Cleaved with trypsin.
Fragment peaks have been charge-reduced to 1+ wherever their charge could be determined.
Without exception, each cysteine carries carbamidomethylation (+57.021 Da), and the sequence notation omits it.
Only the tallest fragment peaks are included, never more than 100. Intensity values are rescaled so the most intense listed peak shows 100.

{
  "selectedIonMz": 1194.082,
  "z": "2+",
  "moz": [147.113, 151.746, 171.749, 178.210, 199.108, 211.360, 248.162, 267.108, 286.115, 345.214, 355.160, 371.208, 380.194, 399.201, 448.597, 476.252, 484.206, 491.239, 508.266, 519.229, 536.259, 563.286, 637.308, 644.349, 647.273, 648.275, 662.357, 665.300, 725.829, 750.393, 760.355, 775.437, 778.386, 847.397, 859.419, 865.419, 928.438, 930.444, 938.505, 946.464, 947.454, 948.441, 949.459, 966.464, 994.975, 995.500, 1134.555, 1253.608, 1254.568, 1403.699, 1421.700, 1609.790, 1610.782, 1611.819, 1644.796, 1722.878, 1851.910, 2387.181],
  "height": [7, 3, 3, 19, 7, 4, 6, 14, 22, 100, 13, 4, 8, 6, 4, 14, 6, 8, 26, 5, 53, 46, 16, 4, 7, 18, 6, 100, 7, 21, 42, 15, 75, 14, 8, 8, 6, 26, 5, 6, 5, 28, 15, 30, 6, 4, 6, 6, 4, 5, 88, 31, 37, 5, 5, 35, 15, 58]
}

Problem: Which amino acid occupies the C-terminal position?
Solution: Lysine [K].

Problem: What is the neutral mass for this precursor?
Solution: In daltons, 2386.149, from (m/z − 1.00728) × 2.

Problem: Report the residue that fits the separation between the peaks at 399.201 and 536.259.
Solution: Gap: 137.058 | Match: histidine (H) | Residue mass: 137.059

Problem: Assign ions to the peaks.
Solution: 147.11 y1 +K, 248.16 y2 +T, 345.21 y3 +P, 476.25 y4 +M, 563.29 y5 +S, 662.36 y6 +V, 775.44 y7 +L, 938.51 y8 +Y, 1253.61 y11 +GEE, 1421.70 y13 +PA, 1609.79 y15 +ST, 1722.88 y16 +I, 1851.91 y17 +E, 994.98 y18++ +H, 286.12 b3 +GNN, 399.20 b4 +L, 536.26 b5 +H, 665.30 b6 +E, 778.39 b7 +I, 865.42 b8 +S, 966.46 b9 +T, 1134.56 b11 +PA, 644.35 y6-H2O, 1403.70 y13-H2O, 519.23 b5-NH3, 648.28 b6-NH3, 847.40 b8-H2O, 947.45 b18-H2O++, 508.27 a5, 637.31 a6, 750.39 a7, 199.11 int(TP), 267.11 int(HE), 355.16 int(PAGE), 380.19 int(LHE), 484.21 int(PAGEE), 1610.78 y15 13C

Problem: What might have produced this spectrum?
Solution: GNNLHEISTPAGEEYLVSMPTK (prob. 0.99)

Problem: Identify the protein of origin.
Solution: Probable RNA-binding protein EIF1AD (LOC113491798, A0A7E5V917, Trichoplusia ni), residues 36 to 57.

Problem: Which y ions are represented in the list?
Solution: y1, y2, y3, y4, y5, y6, y7, y8, y11, y13, y15, y16, y17 and y18.